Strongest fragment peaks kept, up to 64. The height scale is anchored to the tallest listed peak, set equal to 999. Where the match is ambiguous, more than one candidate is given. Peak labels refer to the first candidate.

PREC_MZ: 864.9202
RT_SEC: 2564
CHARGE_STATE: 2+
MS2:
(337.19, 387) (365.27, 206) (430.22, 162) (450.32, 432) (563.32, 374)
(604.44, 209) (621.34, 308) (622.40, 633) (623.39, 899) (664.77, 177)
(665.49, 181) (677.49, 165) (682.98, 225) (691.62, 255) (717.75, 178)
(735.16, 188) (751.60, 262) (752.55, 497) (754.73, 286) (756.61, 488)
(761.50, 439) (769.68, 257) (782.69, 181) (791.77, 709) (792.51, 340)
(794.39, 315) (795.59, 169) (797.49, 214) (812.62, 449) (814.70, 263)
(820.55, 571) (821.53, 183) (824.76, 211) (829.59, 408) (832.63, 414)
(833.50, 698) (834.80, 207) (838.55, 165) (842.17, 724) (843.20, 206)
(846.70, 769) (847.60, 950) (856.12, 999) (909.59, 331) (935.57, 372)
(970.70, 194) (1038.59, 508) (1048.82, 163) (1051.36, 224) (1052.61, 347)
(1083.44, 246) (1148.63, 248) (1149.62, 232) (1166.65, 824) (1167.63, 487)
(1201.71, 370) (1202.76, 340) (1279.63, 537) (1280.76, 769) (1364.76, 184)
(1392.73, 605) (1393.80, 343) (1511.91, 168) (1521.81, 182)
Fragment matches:
| m/z | ion |
|---|---|
| 337.19 | b3 |
| 365.27 | y3 |
| 450.32 | b4 |
| 563.32 | b5 |
| 665.49 | y5 |
| 682.98 | b11²⁺ |
| 691.62 | b6 |
| 756.61 | b12²⁺ |
| 794.39 | y6 |
| 795.59 | y6 isotope |
| 820.55 | b7 |
| 821.53 | b7 isotope |
| 829.59 | y13²⁺ |
| 856.12 | precursor-H2O²⁺ |
| 909.59 | y7 |
| 935.57 | b8 |
| 1038.59 | y8 |
| 1148.63 | y9-H2O |
| 1166.65 | y9 |
| 1167.63 | y9 isotope |
| 1201.71 | b10 |
| 1202.76 | b10 isotope |
| 1279.63 | y10 |
| 1364.76 | b11 |
| 1392.73 | y11 |
| 1393.80 | y11 isotope |
Proposed sequence: AHQLIQEDEHYFAK
Confidence: 99%
Other possibilities: none
Monoisotopic mass: 1727.8267 Da
Explained intensity: 43%
From protein: (S)-3-amino-2-methylpropionate transaminase (NWMN_2501, A0A0H3KF96)
Organism: Staphylococcus aureus
Residues whose order the peaks leave open: H2-Q3, A13-K14

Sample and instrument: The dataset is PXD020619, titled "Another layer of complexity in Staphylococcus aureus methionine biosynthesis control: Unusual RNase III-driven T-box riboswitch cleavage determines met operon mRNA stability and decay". The sample analysed here came from Staphylococcus aureus subsp. aureus str. Newman. Digested with trypsin. Fragmentation type: CID. Low-resolution MS/MS; allow 0.5 m/z on fragment masses.